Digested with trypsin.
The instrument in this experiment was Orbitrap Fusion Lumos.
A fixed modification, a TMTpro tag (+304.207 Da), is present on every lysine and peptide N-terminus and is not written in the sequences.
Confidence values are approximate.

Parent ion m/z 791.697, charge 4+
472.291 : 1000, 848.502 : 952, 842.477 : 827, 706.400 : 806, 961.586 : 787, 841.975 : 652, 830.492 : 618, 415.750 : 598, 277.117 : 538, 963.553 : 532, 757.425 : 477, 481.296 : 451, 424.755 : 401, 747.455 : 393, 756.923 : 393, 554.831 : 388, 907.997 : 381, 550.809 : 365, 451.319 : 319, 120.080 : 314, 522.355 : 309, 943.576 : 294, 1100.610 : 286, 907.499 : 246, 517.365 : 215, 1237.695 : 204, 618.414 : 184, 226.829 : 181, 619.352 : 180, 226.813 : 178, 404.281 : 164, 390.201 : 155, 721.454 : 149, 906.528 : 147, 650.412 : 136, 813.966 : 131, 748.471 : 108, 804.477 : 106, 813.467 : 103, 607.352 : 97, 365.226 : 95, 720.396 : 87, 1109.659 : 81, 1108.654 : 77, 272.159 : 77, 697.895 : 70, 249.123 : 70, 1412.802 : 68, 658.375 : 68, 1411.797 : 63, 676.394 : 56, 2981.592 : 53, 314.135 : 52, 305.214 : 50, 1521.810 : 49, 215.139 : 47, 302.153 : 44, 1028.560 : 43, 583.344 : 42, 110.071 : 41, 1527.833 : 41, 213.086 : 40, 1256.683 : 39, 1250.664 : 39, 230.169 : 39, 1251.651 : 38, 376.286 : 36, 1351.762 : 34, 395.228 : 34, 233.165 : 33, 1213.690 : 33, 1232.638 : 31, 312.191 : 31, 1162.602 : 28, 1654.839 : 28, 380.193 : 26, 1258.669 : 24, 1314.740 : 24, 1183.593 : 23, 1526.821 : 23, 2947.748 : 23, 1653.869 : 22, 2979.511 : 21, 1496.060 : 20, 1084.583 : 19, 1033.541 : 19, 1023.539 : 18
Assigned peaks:
- 451.319: y1 +K
- 522.355: y2 +A
- 650.412: y3 +Q
- 721.454: y4 +A
- 906.528: y6 +GQ
- 963.553: y7 +G
- 1100.610: y8 +H
- 550.809: y8++
- 1213.690: y9 +L
- 607.352: y9++
- 1314.740: y10 +T
- 1411.797: y11 +P
- 706.400: y11++
- 756.923: y12++ +T
- 813.467: y13++ +I
- 841.975: y14++ +G
- 907.499: y15++ +M
- 1028.560: y17++ +EL
- 404.281: b1 +V
- 517.365: b2 +L
- 618.414: b3 +T
- 747.455: b4 +E
- 848.502: b5 +T
- 961.586: b6 +I
- 1108.654: b7 +F
- 1237.695: b8 +E
- 830.492: b5-H2O
- 943.576: b6-H2O
- 376.286: a1
- 215.139: LT internal
- 249.123: FE-CO internal
- 272.159: GIT internal
- 277.117: FE internal
- 302.153: LMG internal
- 312.191: ITP internal
- 390.201: IFE internal
- 110.071: Imm-H
- 120.080: Imm-F
- 305.214: tag ion
- 757.425: y12++ iso1
- 813.966: y13++ iso1
- 842.477: y14++ iso1
- 907.997: y15++ iso1
- 1109.659: b7 iso1
- 1412.802: y11 iso1
Ranked matches:
- VLTETIFELMGITPTLHGGQAQAK 99%
Mods: only the fixed ones
Calculated monoisotopic mass: 3162.7608 Da
Matched intensity: 71%
Neutral mass: 3162.759 Da
Order not shown by the fragments: G19-Q20